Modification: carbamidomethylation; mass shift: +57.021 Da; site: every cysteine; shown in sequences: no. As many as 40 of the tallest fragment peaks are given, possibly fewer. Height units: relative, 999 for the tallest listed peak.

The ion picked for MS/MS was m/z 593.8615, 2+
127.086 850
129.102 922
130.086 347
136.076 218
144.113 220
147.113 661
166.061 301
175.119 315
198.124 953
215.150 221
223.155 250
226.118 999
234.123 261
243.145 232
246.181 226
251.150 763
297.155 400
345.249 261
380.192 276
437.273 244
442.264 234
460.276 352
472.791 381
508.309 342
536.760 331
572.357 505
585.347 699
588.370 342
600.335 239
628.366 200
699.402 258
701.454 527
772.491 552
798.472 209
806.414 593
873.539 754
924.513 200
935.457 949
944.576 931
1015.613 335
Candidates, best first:
1. (+43.01)-KAATALKDVVK [0.99]
Monoisotopic mass: 1185.7081 Da
Backbone bonds with an ion: 10 of 10
Protein's organism: Homo sapiens
Order not shown by the fragments: none
What each peak is: y1-H2O at 129.102, y1-NH3 at 130.086, a1 at 144.113, y1 at 147.113, a2 at 215.150, b2-NH3 at 226.118, b2 at 243.145, y2 at 246.181, b3-NH3 at 297.155, y3 at 345.249, y8++ at 437.273, y4-H2O at 442.264, y4 at 460.276, y9++ at 472.791, y10++ at 508.309, precursor-NH3++ at 585.347, y5 at 588.370, y6 at 701.454, y7 at 772.491, y8 at 873.539, b9-NH3 at 924.513, y9 at 944.576, y10 at 1015.613

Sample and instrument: Sample from Homo sapiens. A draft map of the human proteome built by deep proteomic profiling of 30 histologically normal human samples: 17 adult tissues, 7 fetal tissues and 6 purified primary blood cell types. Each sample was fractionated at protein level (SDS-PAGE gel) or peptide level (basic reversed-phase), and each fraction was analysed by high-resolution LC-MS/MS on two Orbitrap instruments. Conditions of this sample: clinical group: histologically normal; time: fetal; material: testis; extract: basic reversed-phase peptide fractionation; method: basic reversed-phase fractionation, LTQ Orbitrap Elite; fraction: 19. The protease used was trypsin. Fragmentation by HCD.